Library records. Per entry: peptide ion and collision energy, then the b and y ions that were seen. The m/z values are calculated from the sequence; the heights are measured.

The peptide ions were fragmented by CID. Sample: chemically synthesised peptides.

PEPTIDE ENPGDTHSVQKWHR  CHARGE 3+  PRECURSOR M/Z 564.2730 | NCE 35
[175.119,2] <y1>
[244.093,4] <b2>
[249.632,1] <y3++>
[312.178,1] <y2>
[313.680,1] <y4++>
[341.146,1] <b3>
[376.154,1] <b7++>
[377.709,2] <y5++>
[398.167,1] <b4>
[427.243,1] <y6++>
[469.204,1] <b9++>
[470.759,5] <y7++>
[498.257,5] <y3>
[513.194,1] <b5>
[533.233,1] <b10++>
[539.289,4] <y8++>
[589.812,22] <y9++>
[597.281,1] <b11++>
[614.242,1] <b6>
[626.352,2] <y4>
[647.326,8] <y10++>
[675.837,10] <y11++>
[690.321,1] <b12++>
[724.363,100] <y12++>
[751.301,1] <b7>
[754.411,1] <y5>
[758.850,1] <b13++>
[838.333,1] <b8>
[853.479,1] <y6>
[937.401,1] <b9>
[940.511,1] <y7>
[1065.460,1] <b10>
[1077.570,1] <y8>
[1193.555,1] <b11>
[1379.634,1] <b12>

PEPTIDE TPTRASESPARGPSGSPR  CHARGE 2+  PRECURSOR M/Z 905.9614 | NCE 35
[272.172,1] <y2>
[359.204,1] <y3>
[416.225,1] <y4>
[456.257,1] <b4>
[503.257,1] <y5>
[527.294,1] <b5>
[534.781,1] <y11++>
[577.799,1] <b11++>
[600.310,1] <y6>
[606.310,1] <b12++>
[614.326,1] <b6>
[642.818,1] <y13++>
[657.331,4] <y7>
[678.337,1] <y14++>
[698.352,1] <b14++>
[726.863,1] <b15++>
[743.368,10] <b7>
[756.387,1] <y15++>
[770.379,1] <b16++>
[806.911,2] <y16++>
[813.433,1] <y8>
[818.906,10] <b17++>
[830.400,1] <b8>
[855.438,1] <y17++>
[884.470,100] <y9>
[927.453,1] <b9>
[981.522,1] <y10>
[998.490,1] <b10>
[1068.554,9] <y11>
[1154.591,2] <b11>
[1197.597,1] <y12>
[1211.613,1] <b12>
[1284.629,1] <y13>
[1308.666,1] <b13>
[1355.666,1] <y14>
[1395.698,1] <b14>
[1452.719,1] <b15>
[1511.767,1] <y15>
[1539.751,1] <b16>
[1612.815,1] <y16>
[1636.804,1] <b17>

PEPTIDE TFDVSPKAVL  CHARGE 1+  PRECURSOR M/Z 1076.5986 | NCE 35
[302.207,1] <y3>
[364.150,1] <b3>
[430.302,3] <y4>
[463.219,1] <b4>
[527.355,41] <y5>
[550.251,5] <b5>
[614.387,9] <y6>
[647.304,1] <b6>
[713.456,12] <y7>
[775.398,5] <b7>
[828.483,28] <y8>
[846.436,38] <b8>
[945.504,100] <b9>
[975.551,1] <y9>

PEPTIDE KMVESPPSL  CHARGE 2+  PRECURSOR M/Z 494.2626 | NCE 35
[219.134,3] <y2>
[260.143,4] <b2>
[288.147,1] <b5++>
[316.187,15] <y3>
[336.673,4] <b6++>
[359.211,13] <b3>
[385.199,9] <b7++>
[413.239,100] <y4>
[428.715,16] <b8++>
[488.254,13] <b4>
[500.271,12] <y5>
[575.286,86] <b5>
[629.314,11] <y6>
[672.339,14] <b6>
[728.383,6] <y7>
[769.391,6] <b7>
[856.423,28] <b8>
[859.423,1] <y8>

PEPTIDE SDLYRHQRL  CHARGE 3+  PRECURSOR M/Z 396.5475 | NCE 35
[132.102,1] <y1>
[203.066,11] <b2>
[208.634,1] <y3++>
[277.164,2] <y4++>
[288.203,1] <y2>
[316.150,2] <b3>
[318.161,1] <b5++>
[355.214,8] <y5++>
[386.690,3] <b6++>
[416.262,4] <y3>
[436.746,46] <y6++>
[450.720,1] <b7++>
[479.214,1] <b4>
[493.288,100] <y7++>
[528.770,1] <b8++>
[550.802,35] <y8++>
[553.320,2] <y4>
[635.315,1] <b5>
[772.374,1] <b6>

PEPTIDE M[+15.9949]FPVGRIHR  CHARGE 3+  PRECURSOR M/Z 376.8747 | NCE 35
[175.119,4] <y1>
[213.135,1] <y3++>
[291.185,1] <y4++>
[295.111,10] <b2>
[312.178,1] <y2>
[319.696,2] <y5++>
[352.681,1] <b6++>
[369.230,3] <y6++>
[392.164,1] <b3>
[409.223,2] <b7++>
[417.756,100] <y7++>
[425.262,2] <y3>
[477.753,1] <b8++>
[548.254,1] <b5>
[581.363,1] <y4>
[638.385,1] <y5>
[817.439,1] <b7>